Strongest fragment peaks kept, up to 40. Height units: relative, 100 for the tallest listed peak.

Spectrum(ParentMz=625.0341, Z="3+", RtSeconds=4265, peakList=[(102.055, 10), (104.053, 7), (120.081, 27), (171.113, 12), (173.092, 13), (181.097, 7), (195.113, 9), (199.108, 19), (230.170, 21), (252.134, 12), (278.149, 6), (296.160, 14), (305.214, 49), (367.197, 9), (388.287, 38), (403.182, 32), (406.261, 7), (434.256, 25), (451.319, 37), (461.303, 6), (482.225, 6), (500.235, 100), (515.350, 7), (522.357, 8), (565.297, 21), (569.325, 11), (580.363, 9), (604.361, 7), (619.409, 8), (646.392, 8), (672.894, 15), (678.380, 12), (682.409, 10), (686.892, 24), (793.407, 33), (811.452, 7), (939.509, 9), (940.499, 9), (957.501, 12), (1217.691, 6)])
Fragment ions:
ion	m/z
y(1)	451.319
y(2)	580.363
b(1)	406.261
b(2)	569.325
b(3)	682.409
b(4)	811.452
b(5)	939.509
E immonium	102.055
tag ion	305.214
Match: [+304.2071]-TYIEQIQLEK[+304.2071]
Confidence: 90%
Molecular formula: C73[13C]14H143N15[15N]4O25
Monoisotopic mass: 1872.0854 Da
Mass error: -2.6 ppm
Bond coverage: 7 of 9
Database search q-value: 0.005
Taxon: Arabidopsis thaliana
Precursor neutral mass: 1872.080 Da

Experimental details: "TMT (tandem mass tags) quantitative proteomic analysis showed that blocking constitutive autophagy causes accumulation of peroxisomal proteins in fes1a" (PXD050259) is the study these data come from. Sample from Arabidopsis thaliana. The enzyme used for digestion was trypsin. Instrument = Q Exactive HF; fragmentation = HCD.